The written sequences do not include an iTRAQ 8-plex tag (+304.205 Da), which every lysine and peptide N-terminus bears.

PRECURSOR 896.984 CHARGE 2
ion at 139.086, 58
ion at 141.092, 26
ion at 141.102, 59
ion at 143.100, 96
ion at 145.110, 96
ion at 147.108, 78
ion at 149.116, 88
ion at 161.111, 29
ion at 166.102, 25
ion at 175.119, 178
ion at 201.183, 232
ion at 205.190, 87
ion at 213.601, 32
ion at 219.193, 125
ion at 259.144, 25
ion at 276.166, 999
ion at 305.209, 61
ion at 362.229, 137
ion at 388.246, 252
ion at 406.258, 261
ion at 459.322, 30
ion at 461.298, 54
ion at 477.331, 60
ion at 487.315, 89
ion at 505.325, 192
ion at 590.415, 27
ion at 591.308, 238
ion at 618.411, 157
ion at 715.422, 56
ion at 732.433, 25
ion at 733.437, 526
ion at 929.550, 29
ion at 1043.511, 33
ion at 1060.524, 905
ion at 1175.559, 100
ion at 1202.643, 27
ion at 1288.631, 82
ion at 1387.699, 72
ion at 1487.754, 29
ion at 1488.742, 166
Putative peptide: TVLDPVTGDLSDTR
Estimated probability: 99%
Chemical formula: C69[13C]7H129N20[15N]O28 | Calculated mass: 1791.9521 Da | Protein's organism: Acanthochromis polyacanthus | Neutral mass: 1791.953 Da
Peak labels: y1 (175.119); y2 (276.166); tag ion (305.209); b1 (406.258); a2 (477.331); b2-H2O (487.315); b2 (505.325); a3 (590.415); y5 (591.308); b3 (618.411); b4-H2O (715.422); b4 (733.437); b6 (929.550); y10 (1060.524); y11 (1175.559); b9 (1202.643); y12 (1288.631); y13 (1387.699)

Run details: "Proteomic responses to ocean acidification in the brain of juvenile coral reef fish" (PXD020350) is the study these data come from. Origin (species): Acanthochromis polyacanthus. Sample conditions: material: whole brain; time: juvenile, 5 weeks old; extract: protein, tryptic peptides, SCX fractionated; mixed channels: control and elevated CO2 (short-term, long-term, inter-generational) for sensitive and tolerant parental phenotypes. Digestion: trypsin. Recorded on Q Exactive HF.